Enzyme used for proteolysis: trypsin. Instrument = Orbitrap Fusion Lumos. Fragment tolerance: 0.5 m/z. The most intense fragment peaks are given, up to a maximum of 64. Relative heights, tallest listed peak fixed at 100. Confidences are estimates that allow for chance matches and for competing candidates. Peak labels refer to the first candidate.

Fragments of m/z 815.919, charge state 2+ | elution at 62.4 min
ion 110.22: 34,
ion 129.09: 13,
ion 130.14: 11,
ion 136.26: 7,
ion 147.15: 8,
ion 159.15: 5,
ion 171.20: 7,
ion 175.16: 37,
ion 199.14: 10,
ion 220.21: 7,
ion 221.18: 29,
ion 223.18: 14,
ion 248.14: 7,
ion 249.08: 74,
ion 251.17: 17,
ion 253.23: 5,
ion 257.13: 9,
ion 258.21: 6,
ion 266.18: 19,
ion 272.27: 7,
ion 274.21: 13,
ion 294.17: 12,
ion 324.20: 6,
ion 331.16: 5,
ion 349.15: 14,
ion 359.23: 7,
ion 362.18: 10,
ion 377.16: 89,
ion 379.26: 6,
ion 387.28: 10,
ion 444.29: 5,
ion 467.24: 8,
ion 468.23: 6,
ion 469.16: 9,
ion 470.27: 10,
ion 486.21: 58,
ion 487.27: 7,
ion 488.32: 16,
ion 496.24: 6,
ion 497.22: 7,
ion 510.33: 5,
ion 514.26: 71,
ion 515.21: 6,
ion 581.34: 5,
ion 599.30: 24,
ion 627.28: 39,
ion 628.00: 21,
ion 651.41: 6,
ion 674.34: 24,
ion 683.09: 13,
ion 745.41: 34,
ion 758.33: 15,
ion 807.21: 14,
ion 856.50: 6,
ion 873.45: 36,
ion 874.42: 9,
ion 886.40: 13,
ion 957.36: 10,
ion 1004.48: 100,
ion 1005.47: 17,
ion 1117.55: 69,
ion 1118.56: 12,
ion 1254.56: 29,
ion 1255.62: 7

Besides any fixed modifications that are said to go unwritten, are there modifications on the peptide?
Modified: yes (cyclisation to pyroglutamate on the N-terminus).

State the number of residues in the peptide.
Its length is 13 residues.

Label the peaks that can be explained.
1004.48 y8; 377.16 b3; 249.08 b2; 514.26 b4; 1117.55 y9; 486.21 a4; 627.28 b5; 175.16 y1; 873.45 y7; 110.22 imm. H; 745.41 y6; 1254.56 y10; 221.18 a2; 674.34 y5; 599.30 a5; 628.00 y10 2+; 1005.47 y8 M+1; 488.32 y4; 758.33 b6; 807.21 prec-H2O 2+; 349.15 a3; 683.09 y11-H2O 2+; 886.40 b7; 274.21 y2; 1118.56 y9 M+1; 470.27 y4-H2O; 957.36 b8; 387.28 y3; 257.13 y2-NH3; 874.42 y7 M+1; 359.23 b3-H2O; 497.22 b4-NH3; 1255.62 y10 M+1; 496.24 b4-H2O; 515.21 b4 M+1; 856.50 y7-NH3; 159.15 imm. W

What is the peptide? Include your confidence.
[Gln->pyro-Glu]-QHQHLMQAWTIVR
Reliability: 0.99

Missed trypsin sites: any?
None were missed.